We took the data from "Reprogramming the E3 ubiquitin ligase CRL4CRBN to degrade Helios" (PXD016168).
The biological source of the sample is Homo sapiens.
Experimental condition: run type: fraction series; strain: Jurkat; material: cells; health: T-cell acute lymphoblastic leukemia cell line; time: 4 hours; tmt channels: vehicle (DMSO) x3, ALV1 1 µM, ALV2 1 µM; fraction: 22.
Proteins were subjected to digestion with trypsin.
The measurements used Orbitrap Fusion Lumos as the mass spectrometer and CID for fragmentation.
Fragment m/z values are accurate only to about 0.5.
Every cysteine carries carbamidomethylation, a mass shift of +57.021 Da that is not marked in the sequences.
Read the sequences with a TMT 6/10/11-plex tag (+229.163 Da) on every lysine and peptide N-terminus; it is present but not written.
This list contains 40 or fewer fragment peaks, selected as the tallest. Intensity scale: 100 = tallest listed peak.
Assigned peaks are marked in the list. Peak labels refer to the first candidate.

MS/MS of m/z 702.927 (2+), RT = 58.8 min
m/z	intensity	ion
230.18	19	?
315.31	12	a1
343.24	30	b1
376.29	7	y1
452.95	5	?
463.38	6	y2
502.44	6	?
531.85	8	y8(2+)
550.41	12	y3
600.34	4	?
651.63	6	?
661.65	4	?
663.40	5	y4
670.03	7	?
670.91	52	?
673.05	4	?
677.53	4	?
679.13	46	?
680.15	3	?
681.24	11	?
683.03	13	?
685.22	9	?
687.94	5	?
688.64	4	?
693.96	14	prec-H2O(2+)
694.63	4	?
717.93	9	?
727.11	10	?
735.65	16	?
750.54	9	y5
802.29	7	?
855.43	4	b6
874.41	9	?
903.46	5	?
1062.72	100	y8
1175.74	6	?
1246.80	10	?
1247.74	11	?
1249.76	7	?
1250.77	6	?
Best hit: LPSQSLSSK 99%
Elemental formula: C56[13C]8H111N13[15N]2O19 | Calculated mass: 1403.8390 Da | Explained intensity: 41% | Cleavages seen: 6 of 8 | From protein: Isoform 2 of PHD finger protein 19 (PHF19, Q5T6S3-2) | Protein positions: 177-185 | Protein's organism: Homo sapiens | Observed mass: 1403.839 Da | Order not shown by the fragments: P2-Q4